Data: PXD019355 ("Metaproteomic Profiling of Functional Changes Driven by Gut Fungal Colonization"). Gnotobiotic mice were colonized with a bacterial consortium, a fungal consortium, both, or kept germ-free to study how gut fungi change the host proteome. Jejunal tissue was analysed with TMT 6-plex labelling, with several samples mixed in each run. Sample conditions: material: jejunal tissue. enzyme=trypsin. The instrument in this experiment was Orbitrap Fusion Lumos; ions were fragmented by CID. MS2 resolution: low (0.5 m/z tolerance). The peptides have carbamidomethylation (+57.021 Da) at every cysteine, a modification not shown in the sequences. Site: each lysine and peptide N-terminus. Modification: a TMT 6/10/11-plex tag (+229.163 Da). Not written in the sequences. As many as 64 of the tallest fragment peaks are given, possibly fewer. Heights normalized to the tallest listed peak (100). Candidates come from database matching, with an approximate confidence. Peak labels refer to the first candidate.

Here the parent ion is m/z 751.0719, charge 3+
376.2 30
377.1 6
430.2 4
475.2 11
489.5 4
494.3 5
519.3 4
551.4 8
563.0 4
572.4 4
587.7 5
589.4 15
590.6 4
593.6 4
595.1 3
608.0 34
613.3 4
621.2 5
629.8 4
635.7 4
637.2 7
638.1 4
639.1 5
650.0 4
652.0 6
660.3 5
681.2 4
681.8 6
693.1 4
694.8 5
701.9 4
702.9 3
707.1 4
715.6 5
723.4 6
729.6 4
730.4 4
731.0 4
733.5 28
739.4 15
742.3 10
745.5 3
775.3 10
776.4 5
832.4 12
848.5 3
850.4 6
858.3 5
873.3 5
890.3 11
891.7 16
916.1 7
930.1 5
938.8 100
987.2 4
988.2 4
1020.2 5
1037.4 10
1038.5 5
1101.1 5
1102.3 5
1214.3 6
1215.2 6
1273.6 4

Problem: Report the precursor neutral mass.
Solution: 2250.194 Da, the result of (m/z minus 1.00728) times 3.

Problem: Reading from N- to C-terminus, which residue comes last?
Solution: Residue: lysine (K).

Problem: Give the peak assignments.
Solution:
ion	m/z
y1	376.2
y2	475.2
y3	589.4
y4	775.3
y5	890.3
y6	1037.4
b6	858.3
b8 2+	551.4
b9 2+	608.0
b10 2+	681.2
b14 2+	938.8
y5-NH3	873.3
a2	430.2
y1 M+1	377.1
y4 M+1	776.4
y6 M+1	1038.5

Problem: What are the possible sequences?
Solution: DITADLENIFDWNVK
Probability correct: 99%

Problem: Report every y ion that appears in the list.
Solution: y1, y2, y3, y4, y5 and y6.